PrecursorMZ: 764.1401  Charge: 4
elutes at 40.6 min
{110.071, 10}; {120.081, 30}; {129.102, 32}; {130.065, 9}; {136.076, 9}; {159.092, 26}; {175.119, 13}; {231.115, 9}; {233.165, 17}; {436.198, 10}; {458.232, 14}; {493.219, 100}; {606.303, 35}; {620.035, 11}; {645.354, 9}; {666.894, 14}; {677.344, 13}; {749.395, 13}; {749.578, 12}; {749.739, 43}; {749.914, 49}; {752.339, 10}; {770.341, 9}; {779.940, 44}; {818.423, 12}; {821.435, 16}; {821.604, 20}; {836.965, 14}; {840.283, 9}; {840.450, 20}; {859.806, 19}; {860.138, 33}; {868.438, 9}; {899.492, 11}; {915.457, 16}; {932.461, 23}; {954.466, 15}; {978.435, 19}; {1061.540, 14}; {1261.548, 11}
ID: LFDMAREDPGELELLKYTPASALGSC(pam)R (0.40)
Precursor neutral mass: 3052.531 Da
Ions assigned: immonium F = 120.081, immonium Y = 136.076, y(1) = 175.119, a(2) = 233.165, y(3) = 436.198, y(4) = 493.219, y(5) = 606.303, y(6) = 677.344, b(13)^2+ = 752.339, y(15)^2+ = 840.450, y(9) = 932.461, b(8) = 978.435, b(18)^2+ = 1061.540, b(11) = 1261.548

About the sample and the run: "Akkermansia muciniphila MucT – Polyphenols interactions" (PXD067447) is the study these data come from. The sample originates from Akkermansia muciniphila ATCC BAA-835. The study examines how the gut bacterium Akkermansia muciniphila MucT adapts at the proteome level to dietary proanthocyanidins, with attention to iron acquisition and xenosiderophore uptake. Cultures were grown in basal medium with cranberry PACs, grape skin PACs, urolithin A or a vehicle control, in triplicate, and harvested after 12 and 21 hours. Conditions of this sample: strain: MucT (ATCC BAA-835); material: cells; medium: basal medium; treatment: vehicle control; time: 12 h. Protein digestion was performed with trypsin. Instrument: Orbitrap Exploris 480, HCD.